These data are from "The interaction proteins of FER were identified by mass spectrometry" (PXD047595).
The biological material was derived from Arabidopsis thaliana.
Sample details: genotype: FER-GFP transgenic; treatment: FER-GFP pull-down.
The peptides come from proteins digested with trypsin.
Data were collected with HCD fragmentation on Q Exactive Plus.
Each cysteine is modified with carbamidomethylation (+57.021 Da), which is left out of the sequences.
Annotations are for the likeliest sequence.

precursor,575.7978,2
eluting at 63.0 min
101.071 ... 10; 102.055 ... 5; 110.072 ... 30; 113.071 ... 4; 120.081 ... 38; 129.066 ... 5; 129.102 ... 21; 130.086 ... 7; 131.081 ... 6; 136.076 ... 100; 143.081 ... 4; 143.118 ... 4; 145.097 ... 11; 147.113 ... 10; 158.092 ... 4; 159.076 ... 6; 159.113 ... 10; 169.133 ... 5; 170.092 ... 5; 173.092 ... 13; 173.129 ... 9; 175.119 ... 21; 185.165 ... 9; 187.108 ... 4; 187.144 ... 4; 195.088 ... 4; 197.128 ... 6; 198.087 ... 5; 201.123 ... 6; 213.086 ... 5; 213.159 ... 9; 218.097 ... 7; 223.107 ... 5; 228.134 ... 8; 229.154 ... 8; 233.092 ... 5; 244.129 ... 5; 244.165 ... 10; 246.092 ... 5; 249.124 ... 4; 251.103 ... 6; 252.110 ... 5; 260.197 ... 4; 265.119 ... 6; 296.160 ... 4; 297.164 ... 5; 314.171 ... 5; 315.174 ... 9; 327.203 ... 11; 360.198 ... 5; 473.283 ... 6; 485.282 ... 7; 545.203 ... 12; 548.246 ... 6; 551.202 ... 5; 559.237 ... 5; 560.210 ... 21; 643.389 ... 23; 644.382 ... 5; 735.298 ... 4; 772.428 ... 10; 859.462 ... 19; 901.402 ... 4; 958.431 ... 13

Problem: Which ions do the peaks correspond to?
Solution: y(1) = 175.119 | y(3) = 360.198 | y(4) = 473.283 | y(6) = 643.389 | y(7) = 772.428 | y(8) = 859.462 | b(2) = 129.066 | y(1)-NH3 = 158.092 | a(2) = 101.071 | imm(E) = 102.055 | imm(Y) = 136.076

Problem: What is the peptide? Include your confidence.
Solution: GAYSEGLLNAR - 99%

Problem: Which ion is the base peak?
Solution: m/z 136.076, ion imm(Y), the immonium ion of tyrosine.